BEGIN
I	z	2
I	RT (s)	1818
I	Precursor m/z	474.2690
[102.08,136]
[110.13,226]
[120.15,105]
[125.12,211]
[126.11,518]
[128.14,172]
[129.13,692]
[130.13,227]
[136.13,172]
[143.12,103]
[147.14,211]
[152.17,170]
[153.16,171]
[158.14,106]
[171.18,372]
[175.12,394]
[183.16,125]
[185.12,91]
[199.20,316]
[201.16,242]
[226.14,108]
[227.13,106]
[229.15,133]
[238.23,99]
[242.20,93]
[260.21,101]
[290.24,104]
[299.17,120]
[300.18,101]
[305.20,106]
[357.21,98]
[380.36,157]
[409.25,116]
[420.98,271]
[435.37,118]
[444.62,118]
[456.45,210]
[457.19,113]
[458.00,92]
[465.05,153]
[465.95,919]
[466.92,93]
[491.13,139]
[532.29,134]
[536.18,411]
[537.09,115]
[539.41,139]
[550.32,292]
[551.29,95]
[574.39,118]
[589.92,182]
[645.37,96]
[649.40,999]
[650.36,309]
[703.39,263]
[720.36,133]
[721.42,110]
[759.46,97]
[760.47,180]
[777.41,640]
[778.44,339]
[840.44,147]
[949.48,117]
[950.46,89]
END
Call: [+42.0106]-KQVEVFR
Conf.: 0.90
Modifications: acetylation on the N-terminus
Calculated monoisotopic mass: 946.5236 Da
Matched intensity: 31%
Bond coverage: 4 of 6
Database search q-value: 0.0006
Protein match: Proteasome activator complex subunit 2 (PSME2, Q9UL46)
Residues: 15-21
Species: Homo sapiens
Order not fixed by the main ion series: E4-F6
Fragment ions: y1 +R = 175.12; y4 +EVF = 550.32; y5 +V = 649.40; y6 +Q = 777.41; b1 +[+42.0106]-K = 171.18; b2 +Q = 299.17; y1-NH3 = 158.14; y2-NH3 = 305.20; y4-H2O = 532.29; y6-H2O = 759.46; a1 = 143.12; imm. F = 120.15; y4 iso1 = 551.29; y5 iso1 = 650.36; y6 iso1 = 778.44

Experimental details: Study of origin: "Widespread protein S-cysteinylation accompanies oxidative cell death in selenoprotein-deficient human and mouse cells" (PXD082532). Species in the dataset: Homo sapiens and Mus musculus. Sample details: extract: in-gel tryptic digest. The protease here was trypsin. The measurements used Orbitrap Fusion Lumos as the mass spectrometer and HCD for fragmentation. Fragment tolerance: 0.5 m/z.